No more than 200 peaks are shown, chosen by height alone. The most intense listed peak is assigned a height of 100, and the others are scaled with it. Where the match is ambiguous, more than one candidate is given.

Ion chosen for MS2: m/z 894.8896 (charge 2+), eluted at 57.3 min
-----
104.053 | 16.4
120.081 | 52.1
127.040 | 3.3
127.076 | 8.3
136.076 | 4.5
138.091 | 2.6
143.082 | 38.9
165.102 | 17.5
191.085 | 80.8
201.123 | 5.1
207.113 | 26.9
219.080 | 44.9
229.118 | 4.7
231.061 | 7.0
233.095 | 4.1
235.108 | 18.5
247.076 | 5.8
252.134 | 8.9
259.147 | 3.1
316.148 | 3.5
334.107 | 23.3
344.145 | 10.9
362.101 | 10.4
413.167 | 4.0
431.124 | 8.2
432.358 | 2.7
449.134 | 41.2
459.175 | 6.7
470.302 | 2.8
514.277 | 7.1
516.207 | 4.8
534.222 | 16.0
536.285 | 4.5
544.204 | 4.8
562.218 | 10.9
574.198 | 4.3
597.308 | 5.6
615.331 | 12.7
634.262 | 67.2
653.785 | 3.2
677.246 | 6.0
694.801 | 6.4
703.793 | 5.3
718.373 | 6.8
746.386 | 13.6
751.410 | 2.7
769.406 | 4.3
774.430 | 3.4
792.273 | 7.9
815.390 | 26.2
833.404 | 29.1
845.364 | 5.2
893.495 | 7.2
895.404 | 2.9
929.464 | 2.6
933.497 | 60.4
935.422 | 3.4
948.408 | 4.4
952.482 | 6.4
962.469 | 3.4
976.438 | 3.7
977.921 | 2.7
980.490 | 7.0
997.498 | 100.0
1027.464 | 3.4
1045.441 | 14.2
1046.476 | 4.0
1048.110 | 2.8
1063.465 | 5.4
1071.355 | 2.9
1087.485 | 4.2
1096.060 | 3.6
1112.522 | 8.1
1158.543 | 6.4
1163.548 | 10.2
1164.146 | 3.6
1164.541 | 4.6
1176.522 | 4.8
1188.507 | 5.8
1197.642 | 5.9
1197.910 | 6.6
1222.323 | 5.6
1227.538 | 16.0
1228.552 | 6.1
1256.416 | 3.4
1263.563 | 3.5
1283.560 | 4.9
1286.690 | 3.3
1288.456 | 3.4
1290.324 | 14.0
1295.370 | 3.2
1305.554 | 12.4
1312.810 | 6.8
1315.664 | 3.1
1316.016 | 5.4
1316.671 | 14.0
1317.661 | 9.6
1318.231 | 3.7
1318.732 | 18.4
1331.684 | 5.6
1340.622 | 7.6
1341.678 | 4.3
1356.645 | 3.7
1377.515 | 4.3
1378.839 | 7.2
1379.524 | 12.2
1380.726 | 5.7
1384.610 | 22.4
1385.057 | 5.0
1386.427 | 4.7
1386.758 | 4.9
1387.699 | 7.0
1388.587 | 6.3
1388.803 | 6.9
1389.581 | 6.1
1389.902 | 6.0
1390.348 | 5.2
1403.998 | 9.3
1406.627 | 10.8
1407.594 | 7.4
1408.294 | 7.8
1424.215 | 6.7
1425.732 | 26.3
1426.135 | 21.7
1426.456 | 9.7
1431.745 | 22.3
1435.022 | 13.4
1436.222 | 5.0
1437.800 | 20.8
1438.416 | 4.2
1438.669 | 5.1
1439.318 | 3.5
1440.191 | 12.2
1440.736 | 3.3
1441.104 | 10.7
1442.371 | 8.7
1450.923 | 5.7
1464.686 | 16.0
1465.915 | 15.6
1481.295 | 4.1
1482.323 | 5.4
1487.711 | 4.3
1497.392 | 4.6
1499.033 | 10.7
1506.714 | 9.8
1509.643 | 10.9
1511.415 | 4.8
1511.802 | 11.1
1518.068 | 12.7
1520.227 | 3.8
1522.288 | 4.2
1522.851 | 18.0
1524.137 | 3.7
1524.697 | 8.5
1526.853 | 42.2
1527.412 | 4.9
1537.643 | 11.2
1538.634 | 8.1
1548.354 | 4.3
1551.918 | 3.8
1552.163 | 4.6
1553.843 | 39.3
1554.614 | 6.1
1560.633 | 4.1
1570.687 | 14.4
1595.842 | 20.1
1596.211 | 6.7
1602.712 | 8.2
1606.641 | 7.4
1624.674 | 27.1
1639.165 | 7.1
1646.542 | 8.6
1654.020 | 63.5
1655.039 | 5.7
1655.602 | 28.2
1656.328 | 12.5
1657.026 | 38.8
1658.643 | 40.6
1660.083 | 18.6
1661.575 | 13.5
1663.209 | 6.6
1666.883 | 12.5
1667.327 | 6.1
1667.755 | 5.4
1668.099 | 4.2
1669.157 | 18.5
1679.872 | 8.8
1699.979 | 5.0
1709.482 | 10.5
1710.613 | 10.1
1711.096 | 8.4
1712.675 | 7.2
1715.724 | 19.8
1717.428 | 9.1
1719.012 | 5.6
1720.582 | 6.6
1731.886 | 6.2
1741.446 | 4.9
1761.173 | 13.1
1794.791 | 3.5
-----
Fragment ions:
* 997.498 = y8
* 191.085 = a2
* 933.497 = y8-64
* 120.081 = imm(F)
* 219.080 = b2
* 449.134 = b4
* 1624.674 = b14
* 334.107 = b3
* 165.102 = y1
* 104.053 = imm(M)
* 534.222 = a5
* 1570.687 = y13
* 615.331 = PRLM[Oxidation]T internal
* 1305.554 = b11
* 1537.643 = b13
* 1509.643 = a13
* 344.145 = DDL internal
* 562.218 = b5
* 362.101 = MDD internal
* 1163.548 = y10-64
* 252.134 = y2
* 431.124 = b4-18
* 1538.634 = b13 13C
* 1112.522 = y9
* 792.273 = b7
* 459.175 = DDLD internal
* 694.801 = b12-18^2
* 1388.587 = b12-18
* 1389.581 = b12-18 13C
* 677.246 = b6
* 544.204 = b5-18
* 1164.541 = y10-64 13C
Suggested sequence: SMDDLDDPRLM[Oxidation]TMSF-[Amidated] [strong, 95%]
Mods: oxidation on M11 and amidation on the C-terminus; Formula: C73H117N19O27S3; Bonds covered: 9 of 14; Organism: Caenorhabditis elegans; Precursor neutral mass: 1787.765 Da; Residues the ladder does not order: S1-M2, P8-M11, T12-M13

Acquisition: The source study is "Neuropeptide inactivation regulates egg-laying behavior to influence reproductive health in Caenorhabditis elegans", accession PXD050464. Sampled organism(s): Caenorhabditis elegans. The spectra come from peptides that were not subjected to protease digestion. Spectrometer: Q Exactive.